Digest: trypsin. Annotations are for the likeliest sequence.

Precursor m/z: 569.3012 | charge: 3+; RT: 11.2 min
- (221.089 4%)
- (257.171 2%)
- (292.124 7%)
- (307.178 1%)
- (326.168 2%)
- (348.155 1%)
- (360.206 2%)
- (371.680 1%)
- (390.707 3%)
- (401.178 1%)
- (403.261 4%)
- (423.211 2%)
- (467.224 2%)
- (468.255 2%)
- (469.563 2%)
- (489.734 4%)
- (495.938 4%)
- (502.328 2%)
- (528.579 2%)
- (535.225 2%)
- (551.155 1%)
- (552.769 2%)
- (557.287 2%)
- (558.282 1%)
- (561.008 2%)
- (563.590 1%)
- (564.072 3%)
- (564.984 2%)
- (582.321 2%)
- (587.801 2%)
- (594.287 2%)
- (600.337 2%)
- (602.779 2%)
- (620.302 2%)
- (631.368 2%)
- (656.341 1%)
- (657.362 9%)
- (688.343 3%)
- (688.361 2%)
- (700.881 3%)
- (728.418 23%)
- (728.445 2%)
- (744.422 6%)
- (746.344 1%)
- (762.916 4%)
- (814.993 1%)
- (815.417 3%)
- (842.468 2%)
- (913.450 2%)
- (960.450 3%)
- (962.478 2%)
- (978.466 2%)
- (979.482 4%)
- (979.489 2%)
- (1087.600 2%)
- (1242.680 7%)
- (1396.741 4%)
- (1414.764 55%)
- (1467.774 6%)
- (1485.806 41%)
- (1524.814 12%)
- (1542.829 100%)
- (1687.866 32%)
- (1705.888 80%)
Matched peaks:
403.26  y3 +QKK
502.33  y4 +V
631.37  y5 +E
728.42  y6 +P
842.47  y7 +N
1242.68  y10 +RPF
657.36  y11^2 +A
1414.76  y12 +T
1485.81  y13 +A
495.94  y13^3
1542.83  y14 +G
221.09  b2 +YG
292.12  b3 +A
620.30  b6 +TAR
978.47  b9 +PFN
489.73  b9^2
602.78  b11^2 +PE
307.18  y5-H2O^2
1396.74  y12-H2O
1467.77  y13-H2O
1524.81  y14-H2O
762.92  y14-H2O^2
960.45  b9-H2O
1705.89  precursor
326.17  internal-PEV
582.32  internal-PEVQK
Potential peptides:
#1 YGATARPFNPEVQKK [0.99]
Formula: C77H120N22O22
Monoisotopic mass: 1704.8948 Da
Mass error: -7.6 ppm
Observed mass: 1704.882 Da